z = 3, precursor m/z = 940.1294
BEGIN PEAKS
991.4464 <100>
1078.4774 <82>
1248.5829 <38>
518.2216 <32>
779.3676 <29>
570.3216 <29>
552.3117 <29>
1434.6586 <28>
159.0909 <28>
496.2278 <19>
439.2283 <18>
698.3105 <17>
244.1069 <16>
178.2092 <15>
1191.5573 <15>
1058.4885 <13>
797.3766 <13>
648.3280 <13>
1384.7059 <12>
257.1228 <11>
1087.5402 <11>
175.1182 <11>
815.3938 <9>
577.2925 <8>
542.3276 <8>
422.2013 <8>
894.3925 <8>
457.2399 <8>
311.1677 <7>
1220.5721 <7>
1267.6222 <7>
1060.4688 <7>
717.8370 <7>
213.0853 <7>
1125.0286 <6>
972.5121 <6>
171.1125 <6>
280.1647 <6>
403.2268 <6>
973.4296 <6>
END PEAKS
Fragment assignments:
175.1182  y1 +R
403.2268  y3 +ID
577.2925  y5 +SS
648.3280  y6 +A
779.3676  y7 +M
894.3925  y8 +D
991.4464  y9 +P
496.2278  y9++
1078.4774  y10 +S
1191.5573  y11 +I
1248.5829  y12 +G
1434.6586  y13 +W
717.8370  y13++
1125.0286  y21++
457.2399  b5
570.3216  b6 +I
972.5121  b10
1087.5402  b11 +D
1384.7059  b14 +PTV
973.4296  y9-H2O
1060.4688  y10-H2O
311.1677  b4-H2O
439.2283  b5-H2O
552.3117  b6-H2O
1267.6222  b13-H2O
542.3276  a6
171.1125  internal GI
213.0853  internal DP
244.1069  internal WG
257.1228  internal GAQ
518.2216  internal PTGFD
159.0909  imm. W
Matches:
1. TVGAQIPTGFDPTVWGISPDMASSIDR (0.99)
PTMs: none
Elemental formula: C124H192N32O41S
Theoretical neutral mass: 2817.3643 Da
Share of listed intensity explained: 88%
Backbone bonds with an ion: 15 of 26
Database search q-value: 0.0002
Protein: Fatty acid synthase (MSMEI_4637, I7GCU8)
Protein's organism: Mycolicibacterium smegmatis
Measured neutral mass: 2817.366 Da
Stretches of unproven order: T1-Q5, P7-F10, P12-V14, I25-D26

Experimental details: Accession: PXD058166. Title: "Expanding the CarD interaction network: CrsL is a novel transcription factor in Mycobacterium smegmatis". Organism: Mycolicibacterium smegmatis. The sample: material: cells; genotype: CarD-FLAG; treatment: anhydrotetracycline induction; dose: 1 ng/mL anhydrotetracycline; time: exponential phase (6 h); medium: Middlebrook 7H9 with 0.2% glycerol and 0.05% Tween 80; extract: anti-FLAG immunoprecipitation eluate. The peptides come from proteins digested with trypsin. Data were collected with HCD fragmentation on Orbitrap Fusion Lumos.